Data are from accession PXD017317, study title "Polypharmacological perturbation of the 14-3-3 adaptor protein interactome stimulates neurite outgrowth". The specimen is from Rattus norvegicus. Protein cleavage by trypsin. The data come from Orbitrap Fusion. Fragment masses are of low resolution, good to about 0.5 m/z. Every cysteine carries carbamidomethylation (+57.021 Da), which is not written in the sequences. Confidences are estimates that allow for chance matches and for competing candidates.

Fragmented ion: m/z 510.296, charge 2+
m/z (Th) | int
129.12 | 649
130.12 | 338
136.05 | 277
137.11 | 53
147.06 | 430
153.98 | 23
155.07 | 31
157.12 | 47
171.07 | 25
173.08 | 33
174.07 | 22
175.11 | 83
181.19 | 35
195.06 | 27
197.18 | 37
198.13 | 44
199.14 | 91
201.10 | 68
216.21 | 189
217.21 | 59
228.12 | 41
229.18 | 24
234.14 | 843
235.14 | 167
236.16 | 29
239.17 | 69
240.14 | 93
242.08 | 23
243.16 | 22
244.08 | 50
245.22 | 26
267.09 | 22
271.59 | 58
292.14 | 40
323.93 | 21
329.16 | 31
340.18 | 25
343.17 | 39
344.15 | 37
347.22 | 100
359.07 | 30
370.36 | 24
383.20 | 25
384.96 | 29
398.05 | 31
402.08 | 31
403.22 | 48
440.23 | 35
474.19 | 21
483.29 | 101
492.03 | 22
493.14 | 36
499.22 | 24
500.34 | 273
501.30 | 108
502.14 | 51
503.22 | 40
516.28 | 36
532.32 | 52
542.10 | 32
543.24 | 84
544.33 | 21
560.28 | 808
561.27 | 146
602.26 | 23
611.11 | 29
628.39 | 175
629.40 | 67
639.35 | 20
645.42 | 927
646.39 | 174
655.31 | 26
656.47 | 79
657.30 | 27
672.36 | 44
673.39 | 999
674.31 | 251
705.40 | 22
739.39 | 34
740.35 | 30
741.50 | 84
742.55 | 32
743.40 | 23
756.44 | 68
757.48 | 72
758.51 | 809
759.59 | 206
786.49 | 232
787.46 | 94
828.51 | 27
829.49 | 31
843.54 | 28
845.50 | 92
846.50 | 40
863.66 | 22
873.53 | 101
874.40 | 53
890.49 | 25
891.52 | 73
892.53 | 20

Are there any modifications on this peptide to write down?
The answer is no.

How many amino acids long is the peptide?
Peptide length = 10 residues.

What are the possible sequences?
RGTSTGIISK, high

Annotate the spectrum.
673.39 b7, 234.14 y2, 560.28 b6, 129.12 a1, 147.06 y1, 500.34 y5-NH3, 674.31 b7 isotope, 786.49 b8, 216.21 y2-H2O, 561.27 b6 isotope, 873.53 b9, 347.22 y3, 787.46 b8 isotope, 845.50 y9-H2O or a9, 543.24 b6-NH3, 874.40 b9 isotope, 197.18 b2-NH3, 655.31 b7-H2O, 705.40 y7, 544.33 b6-NH3 isotope